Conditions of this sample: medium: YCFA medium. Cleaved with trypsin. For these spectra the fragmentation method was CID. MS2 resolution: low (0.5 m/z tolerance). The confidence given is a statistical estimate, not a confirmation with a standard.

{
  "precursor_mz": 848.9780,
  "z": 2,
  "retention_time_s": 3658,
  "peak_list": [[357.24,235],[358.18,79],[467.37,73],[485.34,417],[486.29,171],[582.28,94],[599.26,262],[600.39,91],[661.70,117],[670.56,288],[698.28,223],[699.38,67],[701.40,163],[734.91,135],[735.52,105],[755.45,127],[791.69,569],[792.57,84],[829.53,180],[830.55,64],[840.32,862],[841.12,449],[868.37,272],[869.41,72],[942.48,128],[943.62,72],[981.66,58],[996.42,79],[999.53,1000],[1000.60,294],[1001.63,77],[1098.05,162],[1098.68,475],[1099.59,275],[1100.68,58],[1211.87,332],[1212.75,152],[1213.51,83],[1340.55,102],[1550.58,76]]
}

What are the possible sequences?
  DLEQIVGLQTDKPLK (prob. 99%)

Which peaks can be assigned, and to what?
y3 357.24
y4-H2O 467.37
y4 485.34
b5-NH3 582.28
b5 599.26
y12(2+) or a6 670.56
b6 698.28
b6 iso1 699.38
y6 701.40
y13(2+) 734.91
b7 755.45
y14(2+) 791.69
y7 829.53
y7 iso1 830.55
p-H2O(2+) 840.32
b8 868.37
b8 iso1 869.41
y8 942.48
y8 iso1 943.62
y9-H2O 981.66
b9 996.42
y9 999.53
y9 iso1 1000.60
y10 1098.68
y10 iso1 1099.59
y11 1211.87
b12 1340.55

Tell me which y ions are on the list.
y3, y4, y6, y7, y8, y9, y10, y11, y13 and y14.

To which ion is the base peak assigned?
The ion y9 accounts for m/z 999.53: the last 9 residues (GLQTDKPLK), charge 1+.

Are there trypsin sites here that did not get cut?
No missed cleavages.

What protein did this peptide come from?
Formate acetyltransferase (SAMN02745229_02783, A0A1M5ZWD1, Butyrivibrio fibrisolvens), residues 99 to 113; the same sequence is also encoded elsewhere (other genes: 1).